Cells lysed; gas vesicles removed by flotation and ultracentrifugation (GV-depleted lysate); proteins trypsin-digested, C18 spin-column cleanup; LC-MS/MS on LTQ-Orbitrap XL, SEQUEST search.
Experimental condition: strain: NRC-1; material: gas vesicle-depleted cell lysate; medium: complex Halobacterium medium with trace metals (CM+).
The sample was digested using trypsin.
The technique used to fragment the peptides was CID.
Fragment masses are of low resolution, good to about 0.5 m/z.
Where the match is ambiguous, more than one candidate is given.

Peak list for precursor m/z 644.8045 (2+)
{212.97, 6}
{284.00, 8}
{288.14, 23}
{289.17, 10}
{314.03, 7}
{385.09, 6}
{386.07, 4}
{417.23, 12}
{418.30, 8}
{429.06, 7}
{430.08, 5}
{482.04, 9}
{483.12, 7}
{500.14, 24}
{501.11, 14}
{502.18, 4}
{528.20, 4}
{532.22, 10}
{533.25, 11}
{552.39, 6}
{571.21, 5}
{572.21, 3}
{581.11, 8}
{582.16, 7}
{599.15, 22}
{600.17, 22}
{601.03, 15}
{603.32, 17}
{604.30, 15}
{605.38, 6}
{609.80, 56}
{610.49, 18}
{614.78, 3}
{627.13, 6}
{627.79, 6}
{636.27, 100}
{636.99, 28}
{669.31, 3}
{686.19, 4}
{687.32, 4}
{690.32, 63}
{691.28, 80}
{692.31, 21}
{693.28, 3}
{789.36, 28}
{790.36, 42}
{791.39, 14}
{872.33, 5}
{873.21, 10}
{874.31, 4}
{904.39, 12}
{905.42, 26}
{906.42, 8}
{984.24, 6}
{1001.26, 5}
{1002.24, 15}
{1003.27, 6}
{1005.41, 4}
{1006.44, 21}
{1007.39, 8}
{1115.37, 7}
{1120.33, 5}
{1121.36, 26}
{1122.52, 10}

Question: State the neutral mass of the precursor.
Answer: Neutral mass = 2 × (m/z − 1.00728) = 1287.594 Da.

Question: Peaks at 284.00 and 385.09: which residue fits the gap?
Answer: The residue matching the gap of 101.09 is threonine (T), residue mass 101.05.

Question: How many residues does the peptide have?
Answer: 12 amino acid residues.

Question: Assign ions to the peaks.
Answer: 288.14 is y2 +IR | 417.23 is y3 +E | 532.22 is y4 +D | 603.32 is y5 +A | 690.32 is y6 +S | 789.36 is y7 +V | 904.39 is y8 +D | 1005.41 is y9 +T | 284.00 is b3 +APD | 385.09 is b4 +T | 500.14 is b5 +D | 599.15 is b6 +V | 686.19 is b7 +S | 872.33 is b9 +AD | 1001.26 is b10 +E | 482.04 is b5-H2O | 571.21 is a6

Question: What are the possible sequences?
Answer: APDTDVSADEIR
P(correct): 0.99
Next best: nothing close

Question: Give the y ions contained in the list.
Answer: y2, y3, y4, y5, y6, y7, y8 and y9.